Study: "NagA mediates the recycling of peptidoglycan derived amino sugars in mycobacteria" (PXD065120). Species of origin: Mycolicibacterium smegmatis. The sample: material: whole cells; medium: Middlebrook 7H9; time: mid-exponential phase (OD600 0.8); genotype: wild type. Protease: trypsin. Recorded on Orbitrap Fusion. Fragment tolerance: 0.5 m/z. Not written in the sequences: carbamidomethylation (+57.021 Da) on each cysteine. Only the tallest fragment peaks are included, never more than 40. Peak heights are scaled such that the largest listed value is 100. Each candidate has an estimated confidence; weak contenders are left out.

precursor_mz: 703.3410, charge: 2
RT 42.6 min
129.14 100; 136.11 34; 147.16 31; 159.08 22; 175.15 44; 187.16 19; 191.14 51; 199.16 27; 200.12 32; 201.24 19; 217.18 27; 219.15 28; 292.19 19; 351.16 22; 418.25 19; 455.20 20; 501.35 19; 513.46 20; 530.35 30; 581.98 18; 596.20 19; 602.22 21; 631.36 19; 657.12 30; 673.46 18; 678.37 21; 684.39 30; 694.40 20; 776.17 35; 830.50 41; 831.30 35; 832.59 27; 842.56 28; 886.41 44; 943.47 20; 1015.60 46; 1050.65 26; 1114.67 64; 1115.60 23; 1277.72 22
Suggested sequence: KYVESDFSGAFR (very high, 99%)
Modified residues: none | Formula: C64H92N16O20 | Explained intensity: 29% | Bond coverage: 6 of 11 | Precursor neutral mass: 1404.667 Da
Explained peaks: 136.11: immonium Y | 175.15: y1 | 292.19: b2 | 684.39: y6 | 694.40: precursor-H2O^2 | 886.41: y8 | 1015.60: y9 | 1114.67: y10 | 1115.60: y10 M+1 | 1277.72: y11